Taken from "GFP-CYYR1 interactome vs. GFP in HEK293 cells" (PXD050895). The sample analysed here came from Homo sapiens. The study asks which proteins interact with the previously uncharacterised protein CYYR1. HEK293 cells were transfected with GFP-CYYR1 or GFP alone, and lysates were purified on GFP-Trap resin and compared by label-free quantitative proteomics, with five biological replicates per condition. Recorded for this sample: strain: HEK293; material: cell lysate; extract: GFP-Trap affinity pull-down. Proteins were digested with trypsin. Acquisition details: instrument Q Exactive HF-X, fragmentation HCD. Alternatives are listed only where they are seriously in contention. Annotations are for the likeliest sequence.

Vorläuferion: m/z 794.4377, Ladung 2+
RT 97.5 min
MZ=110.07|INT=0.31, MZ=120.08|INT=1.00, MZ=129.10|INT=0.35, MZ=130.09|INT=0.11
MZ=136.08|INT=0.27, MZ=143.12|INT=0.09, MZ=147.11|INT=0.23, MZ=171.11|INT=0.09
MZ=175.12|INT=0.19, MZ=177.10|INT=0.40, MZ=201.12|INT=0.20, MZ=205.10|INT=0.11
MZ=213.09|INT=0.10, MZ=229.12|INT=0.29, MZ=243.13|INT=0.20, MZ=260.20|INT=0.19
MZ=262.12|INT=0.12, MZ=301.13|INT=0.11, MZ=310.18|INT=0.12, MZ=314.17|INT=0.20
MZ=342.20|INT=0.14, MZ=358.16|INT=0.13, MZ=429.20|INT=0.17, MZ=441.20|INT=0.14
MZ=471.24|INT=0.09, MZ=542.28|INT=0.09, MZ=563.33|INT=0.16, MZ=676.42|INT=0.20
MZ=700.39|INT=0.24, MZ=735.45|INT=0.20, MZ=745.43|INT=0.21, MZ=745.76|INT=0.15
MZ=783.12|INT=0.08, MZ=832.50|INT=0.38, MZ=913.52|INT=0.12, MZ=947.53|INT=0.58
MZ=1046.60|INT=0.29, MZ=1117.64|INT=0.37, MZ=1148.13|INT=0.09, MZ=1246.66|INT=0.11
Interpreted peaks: y1 (175.12); y4 (563.33); y5 (676.42); y7 (832.50); y8 (947.53); y9 (1046.60); y10 (1117.64); y11 (1246.66); b2 (229.12); b3 (342.20); b4 (471.24); b5 (542.28); a2 (201.12); internal-AV-CO (143.12); internal-AV (171.11); internal-LE (243.13); internal-LEA (314.17); internal-DLE (358.16); internal-DLEA (429.20); imm(F) (120.08)
Likeliest peptide: LDLEAVDGVIFQLR
Confidence: 0.99
Elemental formula: C72H118N18O22
Theoretical neutral mass: 1586.8668 Da
Mass error: -3.8 ppm
Bond coverage: 9 of 13
Precursor neutral mass: 1586.861 Da